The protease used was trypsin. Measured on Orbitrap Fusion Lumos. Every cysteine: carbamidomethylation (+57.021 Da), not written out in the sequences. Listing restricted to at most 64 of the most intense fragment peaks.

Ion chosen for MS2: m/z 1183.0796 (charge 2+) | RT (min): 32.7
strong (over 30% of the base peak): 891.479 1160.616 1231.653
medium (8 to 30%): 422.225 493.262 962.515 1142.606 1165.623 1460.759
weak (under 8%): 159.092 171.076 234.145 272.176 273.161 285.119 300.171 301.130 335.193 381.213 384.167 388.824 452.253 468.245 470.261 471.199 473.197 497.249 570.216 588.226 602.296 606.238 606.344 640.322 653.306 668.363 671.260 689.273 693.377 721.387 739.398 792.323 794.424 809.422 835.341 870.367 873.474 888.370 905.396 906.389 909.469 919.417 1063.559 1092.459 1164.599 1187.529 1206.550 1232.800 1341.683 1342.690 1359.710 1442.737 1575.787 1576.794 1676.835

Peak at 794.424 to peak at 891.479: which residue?
A gap of 97.055 fits proline (P), residue mass 97.053.

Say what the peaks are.
159.092 → W immonium
234.145 → y2
272.176 → a2
300.171 → b2
301.130 → internal-WGG
335.193 → y3
422.225 → y4
468.245 → internal-PTAPT
470.261 → internal-PTSLA
493.262 → y5
497.249 → b5-18
602.296 → b6
606.344 → y6
693.377 → y7
794.424 → y8
873.474 → y9-18
891.479 → y9
905.396 → b9
962.515 → y10
1063.559 → y11
1142.606 → y12-18
1160.616 → y12
1187.529 → b12-18
1231.653 → y13
1342.690 → y14-17
1359.710 → y14
1442.737 → y15-18
1460.759 → y15
1575.787 → y16
1576.794 → y16 isotope
1676.835 → y17

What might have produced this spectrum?
IWGGTSSTDTQAPTAPTSLASTSK
How sure: 99%
Other possibilities: none in contention

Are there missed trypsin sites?
There are none.

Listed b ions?
b2, b6 and b9.